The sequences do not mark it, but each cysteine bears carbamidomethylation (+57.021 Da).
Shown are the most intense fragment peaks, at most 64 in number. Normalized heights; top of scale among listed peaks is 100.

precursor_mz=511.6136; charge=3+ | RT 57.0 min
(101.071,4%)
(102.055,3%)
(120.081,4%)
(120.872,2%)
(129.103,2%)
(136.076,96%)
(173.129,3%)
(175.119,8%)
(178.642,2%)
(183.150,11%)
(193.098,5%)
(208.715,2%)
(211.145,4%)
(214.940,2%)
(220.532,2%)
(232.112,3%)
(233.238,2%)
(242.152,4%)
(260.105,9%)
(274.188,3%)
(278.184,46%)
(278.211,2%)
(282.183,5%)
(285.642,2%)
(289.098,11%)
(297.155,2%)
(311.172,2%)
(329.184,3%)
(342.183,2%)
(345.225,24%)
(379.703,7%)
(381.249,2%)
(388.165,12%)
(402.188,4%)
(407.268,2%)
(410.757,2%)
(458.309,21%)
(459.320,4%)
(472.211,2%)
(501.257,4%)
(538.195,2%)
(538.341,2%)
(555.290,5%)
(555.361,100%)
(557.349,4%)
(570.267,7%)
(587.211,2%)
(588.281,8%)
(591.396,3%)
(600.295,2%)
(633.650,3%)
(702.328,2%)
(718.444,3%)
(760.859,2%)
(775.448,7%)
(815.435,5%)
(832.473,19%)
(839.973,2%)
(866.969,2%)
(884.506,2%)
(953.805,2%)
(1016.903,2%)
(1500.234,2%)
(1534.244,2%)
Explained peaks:
- 555.36: y5
- 136.08: imm(Y)
- 278.18: y5^2
- 345.23: y3
- 458.31: y4
- 832.47: y8
- 388.17: b3
- 183.15: internal-PL-CO
- 289.10: internal-CQ
- 260.11: b2
- 588.28: b5
- 175.12: y1
- 570.27: b5-H2O
- 775.45: y7
- 282.18: internal-PLA
- 815.44: y8-NH3
- 242.15: internal-QL
- 211.15: internal-PL
- 101.07: imm(Q)
- 232.11: a2
- 274.19: y2
- 329.18: internal-QLS
- 381.25: internal-PLAV
- 311.17: internal-QLS-H2O
Top hit: VCQLSLGGYPLAVR (confidence 99%)
Chemical formula: C68H113N19O19S
Precursor error: +0.6 ppm
Explained intensity: 80%
Taxon: Homo sapiens
Neutral mass: 1531.819 Da
Order not shown by the fragments: V1-C2, L4-S5, G8-Y9

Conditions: Sample source (organism): Homo sapiens. enzyme=trypsin. Precursor fragmentation: HCD.